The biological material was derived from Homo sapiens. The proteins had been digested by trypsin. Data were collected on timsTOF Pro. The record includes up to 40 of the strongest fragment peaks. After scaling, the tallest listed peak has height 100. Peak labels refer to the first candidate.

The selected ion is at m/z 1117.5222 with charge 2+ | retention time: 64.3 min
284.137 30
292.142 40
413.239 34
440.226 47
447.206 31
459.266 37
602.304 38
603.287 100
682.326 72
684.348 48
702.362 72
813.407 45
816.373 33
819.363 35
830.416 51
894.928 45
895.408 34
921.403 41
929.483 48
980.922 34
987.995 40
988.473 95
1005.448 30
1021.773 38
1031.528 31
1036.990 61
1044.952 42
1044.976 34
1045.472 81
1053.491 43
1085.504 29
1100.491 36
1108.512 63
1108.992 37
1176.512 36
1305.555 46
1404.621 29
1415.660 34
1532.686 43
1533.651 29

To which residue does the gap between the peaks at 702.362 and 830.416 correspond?
Observed 128.054, residue mass 128.059, matched to glutamine (Q).

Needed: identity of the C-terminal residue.
K, lysine.

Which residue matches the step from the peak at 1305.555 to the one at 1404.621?
The gap equals 99.066 and corresponds to valine (V), which has a residue mass of 99.068.

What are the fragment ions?
603.287 (b5); 682.326 (y5); 702.362 (b6); 1108.512 (precursor-H2O^2); 830.416 (b7); 684.348 (b6-H2O); 929.483 (b8); 440.226 (internal-PWGV); 1305.555 (y10); 813.407 (b7-NH3); 1532.686 (y12); 921.403 (b15^2); 1108.992 (precursor-NH3^2); 1176.512 (y9); 1415.660 (b12); 816.373 (y13^2); 447.206 (b3); 284.137 (internal-PW); 1404.621 (y11)

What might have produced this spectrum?
YPWGVVQVENENHC[Propionamide]DFVK, 0.98

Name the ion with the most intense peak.
m/z 603.287 is labelled b5, which refers to the first 5 residues (YPWGV), charge 1+.

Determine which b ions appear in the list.
b3, b5, b6, b7, b8, b12 and b15.

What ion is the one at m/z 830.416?
The m/z 830.416 peak is b7, meaning the first 7 residues (YPWGVVQ), charge 1+.

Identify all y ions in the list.
y5, y9, y10, y11, y12 and y13.